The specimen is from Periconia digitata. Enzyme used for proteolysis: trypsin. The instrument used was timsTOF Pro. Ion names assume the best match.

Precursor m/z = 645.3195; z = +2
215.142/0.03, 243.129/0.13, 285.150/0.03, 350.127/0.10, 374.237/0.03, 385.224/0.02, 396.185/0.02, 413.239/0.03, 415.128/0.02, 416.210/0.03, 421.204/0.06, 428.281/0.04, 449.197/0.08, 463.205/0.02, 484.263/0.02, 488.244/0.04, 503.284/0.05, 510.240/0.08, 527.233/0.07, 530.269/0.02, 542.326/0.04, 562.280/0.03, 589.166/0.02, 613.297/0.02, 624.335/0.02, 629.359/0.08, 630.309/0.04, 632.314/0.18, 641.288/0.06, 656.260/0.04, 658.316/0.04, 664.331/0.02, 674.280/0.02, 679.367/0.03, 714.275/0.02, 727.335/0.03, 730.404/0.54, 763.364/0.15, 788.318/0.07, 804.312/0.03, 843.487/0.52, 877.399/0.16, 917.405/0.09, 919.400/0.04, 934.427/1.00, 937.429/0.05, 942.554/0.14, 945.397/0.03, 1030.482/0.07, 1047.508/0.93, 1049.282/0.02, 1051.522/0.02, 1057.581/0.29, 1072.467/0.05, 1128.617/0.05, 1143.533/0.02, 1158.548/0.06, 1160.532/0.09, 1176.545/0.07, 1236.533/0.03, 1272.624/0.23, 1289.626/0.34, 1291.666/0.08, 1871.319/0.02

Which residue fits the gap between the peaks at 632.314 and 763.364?
A difference of 131.050 is observed; it matches methionine (M), residue mass 131.040.

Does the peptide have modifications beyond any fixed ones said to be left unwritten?
No reportable modification.

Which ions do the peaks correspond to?
374.237: y3
503.284: y4
632.314: y5
763.364: y6
877.399: y7
934.427: y8
1047.508: y9
1176.545: y10
243.129: b2
413.239: b4
658.316: b6
1143.533: b10
917.405: y8-NH3
1030.482: y9-NH3
1158.548: y10-H2O
641.288: b6-NH3
215.142: a2
1289.626: parent

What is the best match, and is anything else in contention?
LEIGNMEEQVK, 99%

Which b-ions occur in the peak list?
b2, b4, b6 and b10.